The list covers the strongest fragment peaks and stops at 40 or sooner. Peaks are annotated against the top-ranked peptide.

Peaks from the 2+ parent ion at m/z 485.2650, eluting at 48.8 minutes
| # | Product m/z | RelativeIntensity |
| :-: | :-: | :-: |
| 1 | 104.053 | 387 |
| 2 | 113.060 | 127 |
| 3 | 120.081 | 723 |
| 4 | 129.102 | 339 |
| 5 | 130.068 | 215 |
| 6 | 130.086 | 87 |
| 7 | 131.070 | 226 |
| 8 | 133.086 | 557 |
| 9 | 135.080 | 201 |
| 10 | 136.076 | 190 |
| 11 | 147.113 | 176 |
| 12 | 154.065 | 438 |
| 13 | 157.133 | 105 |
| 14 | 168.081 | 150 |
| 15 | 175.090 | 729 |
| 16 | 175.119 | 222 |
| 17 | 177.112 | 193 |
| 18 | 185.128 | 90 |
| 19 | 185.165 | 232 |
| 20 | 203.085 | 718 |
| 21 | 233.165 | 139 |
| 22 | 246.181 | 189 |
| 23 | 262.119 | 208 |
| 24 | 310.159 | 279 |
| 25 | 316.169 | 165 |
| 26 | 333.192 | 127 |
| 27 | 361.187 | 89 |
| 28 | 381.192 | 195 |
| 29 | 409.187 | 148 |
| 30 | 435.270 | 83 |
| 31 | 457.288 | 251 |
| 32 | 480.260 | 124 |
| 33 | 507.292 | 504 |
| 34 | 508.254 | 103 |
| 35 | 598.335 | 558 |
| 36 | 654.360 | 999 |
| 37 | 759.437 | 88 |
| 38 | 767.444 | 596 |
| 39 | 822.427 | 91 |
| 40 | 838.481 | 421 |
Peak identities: 104.053 [imm. M]; 120.081 [imm. F]; 129.102 [y1-H2O]; 130.086 [y1-NH3]; 147.113 [y1]; 157.133 [internal AI-CO]; 175.090 [a2]; 185.128 [internal AI]; 203.085 [b2]; 246.181 [y2]; 262.119 [internal FGG]; 316.169 [b3]; 361.187 [internal GGFV]; 409.187 [internal FGGF]; 507.292 [y5]; 654.360 [y6]; 767.444 [y7]; 838.481 [y8]
Candidate: MAIFGGFVK
ID confidence: high, 99%
Mods: none
Elemental formula: C47H72N10O10S
Theoretical neutral mass: 968.5154 Da
Precursor error: +0.1 ppm
Share of listed intensity explained: 58%
Backbone bonds with an ion: 6 of 8
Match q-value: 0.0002
Source protein: Sorting nexin 6, isoform B (Snx6, M9NDI3)
Position in protein: 223-231
Organism: Drosophila melanogaster
Neutral mass: 968.515 Da
Stretches of unproven order: G5-F7

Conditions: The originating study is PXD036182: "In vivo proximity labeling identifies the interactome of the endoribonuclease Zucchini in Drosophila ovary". The sample was taken from Drosophila melanogaster. Sample details: material: ovary; extract: streptavidin-enriched biotinylated peptides. Proteolytic enzyme: trypsin. Measured on Orbitrap Eclipse (HCD).